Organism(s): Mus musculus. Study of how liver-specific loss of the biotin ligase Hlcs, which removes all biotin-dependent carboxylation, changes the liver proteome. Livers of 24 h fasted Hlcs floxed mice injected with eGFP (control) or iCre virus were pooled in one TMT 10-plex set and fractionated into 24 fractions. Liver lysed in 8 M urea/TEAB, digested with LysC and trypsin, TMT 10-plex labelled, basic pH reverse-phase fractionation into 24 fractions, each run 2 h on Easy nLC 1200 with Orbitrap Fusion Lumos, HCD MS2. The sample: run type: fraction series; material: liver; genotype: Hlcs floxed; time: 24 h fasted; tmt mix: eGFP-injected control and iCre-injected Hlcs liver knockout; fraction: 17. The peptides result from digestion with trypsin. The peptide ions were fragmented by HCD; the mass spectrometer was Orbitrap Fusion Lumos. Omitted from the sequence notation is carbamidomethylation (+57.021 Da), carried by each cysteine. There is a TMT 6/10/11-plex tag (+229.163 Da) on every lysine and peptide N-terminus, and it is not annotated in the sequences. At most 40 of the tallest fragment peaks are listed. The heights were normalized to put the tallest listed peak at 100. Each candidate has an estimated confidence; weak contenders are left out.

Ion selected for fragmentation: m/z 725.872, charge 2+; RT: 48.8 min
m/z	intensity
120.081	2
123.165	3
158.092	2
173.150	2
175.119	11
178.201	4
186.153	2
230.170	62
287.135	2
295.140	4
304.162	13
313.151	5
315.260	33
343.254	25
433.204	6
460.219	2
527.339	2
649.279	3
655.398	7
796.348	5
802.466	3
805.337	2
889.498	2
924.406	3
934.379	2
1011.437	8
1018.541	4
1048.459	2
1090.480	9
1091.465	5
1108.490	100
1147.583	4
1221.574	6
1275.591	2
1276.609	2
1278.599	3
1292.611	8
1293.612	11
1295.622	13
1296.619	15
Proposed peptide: IPSQFSEEER (prob. 0.99)
PTMs: only the fixed ones
Monoisotopic mass: 1449.7303 Da
Backbone bonds with an ion: 9 of 9
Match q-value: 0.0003
Source protein: N-fatty-acyl-amino acid synthase/hydrolase PM20D1 (Pm20d1, Q8C165)
Location: 39-48
Stretches of unproven order: none
Fragment assignments:
  1108.490 y9
  230.170 intact tag
  315.260 a1
  343.254 b1
  304.162 y2
  175.119 y1
  1090.480 y9-H2O
  1011.437 y8
  655.398 b4
  433.204 y3
  1091.465 y9-NH3
  796.348 y6
  313.151 int PSQ
  295.140 int PSQ-H2O
  1018.541 b7
  1147.583 b8
  649.279 y5
  802.466 b5
  924.406 y7
  460.219 int PSQF
  527.339 b3
  158.092 y1-NH3
  120.081 immonium F
  287.135 y2-NH3
  889.498 b6